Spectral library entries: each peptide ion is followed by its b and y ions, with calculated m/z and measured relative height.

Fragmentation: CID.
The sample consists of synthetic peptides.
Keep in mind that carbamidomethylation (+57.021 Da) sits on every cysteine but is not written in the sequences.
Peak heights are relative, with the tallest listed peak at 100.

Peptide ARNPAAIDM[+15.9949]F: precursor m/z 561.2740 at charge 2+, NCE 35
166.086 | 1 (y1) / 228.146 | 2 (b2) / 255.643 | 1 (b5++) / 291.161 | 1 (b6++) / 313.122 | 7 (y2) /
342.188 | 6 (b3) / 347.703 | 1 (b7++) / 405.217 | 2 (b8++) / 428.149 | 70 (y3) / 439.241 | 1 (b4) /
478.735 | 31 (b9++) / 510.278 | 24 (b5) / 525.755 | 1 (y9++) / 541.233 | 16 (y4) / 581.315 | 24 (b6) /
612.270 | 19 (y5) / 683.307 | 1 (y6) / 694.399 | 100 (b7) / 780.360 | 7 (y7) / 809.426 | 11 (b8) /
894.403 | 4 (y8) / 956.462 | 4 (b9)

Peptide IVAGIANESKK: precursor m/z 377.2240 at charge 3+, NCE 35
138.108 | 1 (y2++) / 147.113 | 1 (y1) / 181.624 | 1 (y3++) / 213.160 | 10 (b2) / 275.208 | 1 (y2) /
284.197 | 1 (b3) / 303.166 | 1 (y5++) / 338.685 | 1 (y6++) / 341.218 | 1 (b4) / 362.240 | 1 (y3) /
395.227 | 1 (y7++) / 423.738 | 3 (y8++) / 454.302 | 1 (b5) / 459.256 | 100 (y9++) / 491.282 | 1 (y4) /
492.280 | 1 (b10++) / 508.790 | 17 (y10++) / 525.340 | 1 (b6) / 605.325 | 1 (y5) / 639.382 | 1 (b7) /
676.362 | 1 (y6) / 768.425 | 1 (b8) / 789.446 | 1 (y7) / 846.468 | 1 (y8) / 917.505 | 1 (y9)

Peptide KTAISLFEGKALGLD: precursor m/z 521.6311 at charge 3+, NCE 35
230.150 | 1 (b2) / 247.129 | 1 (y2) / 251.155 | 1 (b5++) / 301.187 | 1 (b3) / 304.150 | 8 (y3) /
307.697 | 1 (b6++) / 337.198 | 1 (y7++) / 381.231 | 5 (b7++) / 401.719 | 2 (y8++) / 414.271 | 3 (b4) /
417.234 | 2 (y4) / 445.753 | 11 (b8++) / 474.263 | 1 (b9++) / 475.253 | 6 (y9++) / 488.271 | 1 (y5) /
501.303 | 1 (b5) / 531.795 | 1 (y10++) / 538.311 | 2 (b10++) / 573.830 | 5 (b11++) / 575.311 | 1 (y11++) /
614.387 | 10 (b6) / 616.366 | 2 (y6) / 630.372 | 37 (b12++) / 658.882 | 21 (b13++) / 667.372 | 1 (y13++) /
673.388 | 15 (y7) / 715.424 | 100 (b14++) / 761.456 | 5 (b7) / 802.430 | 7 (y8) / 890.498 | 1 (b8) /
947.520 | 1 (b9) / 949.499 | 1 (y9) / 1075.615 | 1 (b10) / 1149.615 | 1 (y11)

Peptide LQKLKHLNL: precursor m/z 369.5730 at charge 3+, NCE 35
132.102 | 11 (y1) / 185.626 | 1 (b3++) / 242.150 | 15 (b2) / 242.168 | 15 (b4++) / 246.145 | 6 (y2) /
248.648 | 1 (y4++) / 306.216 | 1 (b5++) / 312.695 | 1 (y5++) / 369.237 | 1 (y6++) / 370.245 | 1 (b3) /
374.745 | 3 (b6++) / 431.287 | 14 (b7++) / 433.285 | 44 (y7++) / 483.329 | 2 (b4) / 488.309 | 87 (b8++) /
496.288 | 2 (y4) / 497.314 | 100 (y8++) / 611.424 | 1 (b5) / 624.383 | 1 (y5) / 737.467 | 1 (y6) /
748.483 | 1 (b6) / 861.567 | 1 (b7) / 865.562 | 1 (y7)

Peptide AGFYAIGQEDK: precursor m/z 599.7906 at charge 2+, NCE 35
262.140 | 5 (y2) / 276.134 | 10 (b3) / 380.695 | 1 (y7++) / 391.182 | 6 (y3) / 439.198 | 12 (b4) /
462.227 | 2 (y8++) / 510.235 | 43 (b5) / 519.241 | 13 (y4) / 535.761 | 26 (y9++) / 564.272 | 2 (y10++) /
576.262 | 100 (y5) / 623.319 | 54 (b6) / 680.340 | 11 (b7) / 689.346 | 52 (y6) / 760.384 | 46 (y7) /
808.399 | 7 (b8) / 923.447 | 30 (y8) / 937.441 | 8 (b9) / 1052.468 | 7 (b10) / 1070.515 | 2 (y9) /
1127.537 | 1 (y10)

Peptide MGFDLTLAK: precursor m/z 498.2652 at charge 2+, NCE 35
147.113 | 1 (y1) / 189.069 | 13 (b2) / 218.150 | 3 (y2) / 273.186 | 1 (y5++) / 331.234 | 5 (y3) /
336.138 | 15 (b3) / 404.234 | 9 (y7++) / 432.282 | 16 (y4) / 451.165 | 11 (b4) / 545.366 | 19 (y5) /
564.249 | 5 (b5) / 660.393 | 42 (y6) / 665.296 | 2 (b6) / 778.380 | 3 (b7) / 807.461 | 53 (y7) /
849.417 | 4 (b8) / 864.483 | 100 (y8)

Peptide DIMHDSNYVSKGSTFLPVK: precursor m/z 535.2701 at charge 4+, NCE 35
172.121 | 1 (y3++) / 229.118 | 11 (b2) / 246.181 | 1 (y2) / 249.112 | 1 (b4++) / 302.197 | 3 (y5++) /
306.626 | 1 (b5++) / 326.199 | 1 (y9+++) / 343.234 | 28 (y3) / 350.142 | 1 (b6++) / 352.721 | 1 (y6++) /
355.210 | 1 (y10+++) / 360.159 | 2 (b3) / 388.233 | 9 (y11+++) / 396.237 | 1 (y7++) / 407.163 | 16 (b7++) /
442.587 | 23 (y12+++) / 449.871 | 2 (b12+++) / 456.318 | 13 (y4) / 480.601 | 27 (y13+++) / 488.695 | 45 (b8++) /
488.795 | 45 (y9++) / 497.218 | 5 (b4) / 509.612 | 3 (y14+++) / 512.565 | 2 (b14+++) / 547.954 | 1 (y15+++) /
561.587 | 2 (b15+++) / 581.745 | 100 (b10++) / 581.845 | 100 (y11++) / 593.641 | 8 (y16+++) / 599.282 | 2 (b16+++) /
603.386 | 6 (y5) / 612.245 | 3 (b5) / 631.633 | 51 (b17+++) / 637.321 | 59 (y17+++) / 663.377 | 54 (y12++) /
664.656 | 13 (b18+++) / 675.015 | 2 (y18+++) / 699.277 | 4 (b6) / 704.434 | 3 (y6) / 717.820 | 5 (b13++) /
720.398 | 4 (y13++) / 763.914 | 1 (y14++) / 768.343 | 8 (b14++) / 791.466 | 2 (y7) / 813.320 | 20 (b7) /
821.428 | 2 (y15++) / 841.878 | 20 (b15++) / 848.488 | 19 (y8) / 889.957 | 1 (y16++) / 898.420 | 2 (b16++) /
946.946 | 1 (b17++) / 955.477 | 1 (y17++) / 976.383 | 10 (b8) / 976.583 | 10 (y9) / 996.480 | 1 (b18++) /
1063.615 | 1 (y10) / 1075.451 | 1 (b9) / 1162.483 | 1 (b10) / 1162.683 | 1 (y11)

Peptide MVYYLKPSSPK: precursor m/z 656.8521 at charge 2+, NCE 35
231.116 | 5 (b2) / 244.166 | 100 (y2) / 258.145 | 4 (y5++) / 322.192 | 25 (y6++) / 331.198 | 2 (y3) /
394.180 | 16 (b3) / 418.230 | 1 (y4) / 460.266 | 4 (y8++) / 515.282 | 35 (y5) / 535.273 | 1 (b9++) /
541.798 | 70 (y9++) / 557.243 | 10 (b4) / 583.799 | 2 (b10++) / 591.332 | 11 (y10++) / 643.377 | 30 (y6) /
670.327 | 9 (b5) / 756.461 | 30 (y7) / 798.422 | 1 (b6) / 895.475 | 1 (b7) / 919.525 | 32 (y8) /
982.507 | 1 (b8) / 1069.539 | 8 (b9) / 1082.588 | 36 (y9) / 1166.591 | 1 (b10) / 1181.656 | 3 (y10)